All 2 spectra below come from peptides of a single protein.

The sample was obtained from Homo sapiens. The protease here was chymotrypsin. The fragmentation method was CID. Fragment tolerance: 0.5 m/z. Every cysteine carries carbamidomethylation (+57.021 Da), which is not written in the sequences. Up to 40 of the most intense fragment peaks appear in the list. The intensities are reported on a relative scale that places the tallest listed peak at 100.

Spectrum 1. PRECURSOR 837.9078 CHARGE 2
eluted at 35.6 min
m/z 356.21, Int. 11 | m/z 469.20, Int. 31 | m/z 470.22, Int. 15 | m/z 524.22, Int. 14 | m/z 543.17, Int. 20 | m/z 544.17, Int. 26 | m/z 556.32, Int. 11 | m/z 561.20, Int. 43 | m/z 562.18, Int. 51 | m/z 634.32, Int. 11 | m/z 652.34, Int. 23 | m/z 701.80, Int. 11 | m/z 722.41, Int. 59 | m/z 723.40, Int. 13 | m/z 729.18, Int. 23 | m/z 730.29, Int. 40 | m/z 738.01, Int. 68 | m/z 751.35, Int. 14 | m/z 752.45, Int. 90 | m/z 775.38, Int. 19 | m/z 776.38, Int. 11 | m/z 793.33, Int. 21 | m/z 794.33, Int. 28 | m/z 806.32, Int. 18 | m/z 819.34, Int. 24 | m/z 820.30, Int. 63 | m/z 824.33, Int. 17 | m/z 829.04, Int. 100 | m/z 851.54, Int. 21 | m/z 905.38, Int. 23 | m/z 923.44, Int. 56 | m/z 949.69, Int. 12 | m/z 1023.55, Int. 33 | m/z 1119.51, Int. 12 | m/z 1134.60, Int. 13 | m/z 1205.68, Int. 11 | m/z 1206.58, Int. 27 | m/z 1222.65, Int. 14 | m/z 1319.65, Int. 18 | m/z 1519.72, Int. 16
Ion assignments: 356.21 is y3 +TVH, 556.32 is y5 +TV, 752.45 is y7 +PV, 851.54 is y8 +V, 1023.55 is y10 +GD, 1222.65 is y12 +AQ, 738.01 is y14++ +HD, 524.22 is b5, 652.34 is b6 +Q, 824.33 is b8 +GD, 923.44 is b9 +V, 1119.51 is b11 +PV, 1319.65 is b13 +TV, 1519.72 is b15 +TV, 1134.60 is y11-NH3, 1205.68 is y12-NH3, 634.32 is b6-H2O, 806.32 is b8-H2O, 905.38 is b9-H2O, 829.04 is precursor-H2O++
Proposed peptide: EAHDAQGDVPVTVTVH - 0.99

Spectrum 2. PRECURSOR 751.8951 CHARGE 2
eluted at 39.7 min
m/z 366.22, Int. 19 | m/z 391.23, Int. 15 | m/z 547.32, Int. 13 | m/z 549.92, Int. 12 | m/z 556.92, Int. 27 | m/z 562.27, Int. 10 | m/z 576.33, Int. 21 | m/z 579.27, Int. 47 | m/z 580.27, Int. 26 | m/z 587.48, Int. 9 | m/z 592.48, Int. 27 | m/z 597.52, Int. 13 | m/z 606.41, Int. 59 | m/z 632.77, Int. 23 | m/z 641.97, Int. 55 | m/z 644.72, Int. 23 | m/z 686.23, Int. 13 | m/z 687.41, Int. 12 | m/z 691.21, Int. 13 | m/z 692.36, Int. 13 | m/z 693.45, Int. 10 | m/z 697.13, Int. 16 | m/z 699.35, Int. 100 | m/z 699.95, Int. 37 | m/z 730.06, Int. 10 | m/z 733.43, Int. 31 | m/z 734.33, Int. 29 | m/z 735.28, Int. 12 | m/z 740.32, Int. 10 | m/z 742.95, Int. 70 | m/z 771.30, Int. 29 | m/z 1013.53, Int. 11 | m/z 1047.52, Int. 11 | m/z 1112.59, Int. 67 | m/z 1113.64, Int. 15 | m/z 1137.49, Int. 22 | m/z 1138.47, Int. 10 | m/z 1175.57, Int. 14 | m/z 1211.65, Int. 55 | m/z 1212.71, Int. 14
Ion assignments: 391.23 is y4, 1047.52 is y10, 1175.57 is y12 +GA, 1013.53 is b10, 1112.59 is b11 +V, 556.92 is b11++, 1211.65 is b12 +V, 606.41 is b12++, 641.97 is b13++ +A, 699.35 is b14++ +D, 742.95 is precursor-H2O++, 1113.64 is b11 iso1, 1212.71 is b12 iso1
Proposed peptide: TLIGASGQREVVADS - 0.99

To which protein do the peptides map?
Complement C3 (C3, P01024).